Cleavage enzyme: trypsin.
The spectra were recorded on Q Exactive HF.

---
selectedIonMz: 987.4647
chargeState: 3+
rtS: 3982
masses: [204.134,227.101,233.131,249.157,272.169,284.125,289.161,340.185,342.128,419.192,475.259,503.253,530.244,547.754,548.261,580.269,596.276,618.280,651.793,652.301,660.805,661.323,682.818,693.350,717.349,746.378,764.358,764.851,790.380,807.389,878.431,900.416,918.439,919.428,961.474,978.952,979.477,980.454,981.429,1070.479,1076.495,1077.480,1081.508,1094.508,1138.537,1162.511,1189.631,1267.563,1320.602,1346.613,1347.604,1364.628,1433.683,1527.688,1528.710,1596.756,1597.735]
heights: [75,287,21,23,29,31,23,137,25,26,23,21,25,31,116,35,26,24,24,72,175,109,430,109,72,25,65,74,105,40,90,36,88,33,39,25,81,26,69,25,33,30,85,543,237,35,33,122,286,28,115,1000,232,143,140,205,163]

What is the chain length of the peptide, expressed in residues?
Residues: 26.

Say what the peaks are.
* 204.134 = y2
* 548.261 = y5
* 790.380 = y7
* 918.439 = y8
* 1081.508 = y9
* 1138.537 = y10
* 1267.563 = y11
* 1364.628 = y12
* 682.818 = y12 2+
* 1527.688 = y13
* 764.358 = y13 2+
* 1077.480 = y19 2+
* 580.269 = b5
* 693.350 = b6
* 807.389 = b7
* 878.431 = b8
* 979.477 = b9
* 1094.508 = b10
* 547.754 = b10 2+
* 596.276 = b11 2+
* 1320.602 = b12
* 660.805 = b12 2+
* 1433.683 = b13
* 717.349 = b13 2+
* 1596.756 = b14
* 530.244 = y5-H2O
* 1346.613 = y12-H2O
* 1347.604 = y12-NH3
* 961.474 = b9-H2O
* 1076.495 = b10-H2O
* 651.793 = b12-H2O 2+
* 652.301 = b12-NH3 2+
* 227.101 = internal PE
* 284.125 = internal PEG
* 340.185 = internal PEL
* 342.128 = internal DPE

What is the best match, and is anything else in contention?
IEAEHINATDPELYPEGYQELTNEGK
Estimated confidence: confident, 99%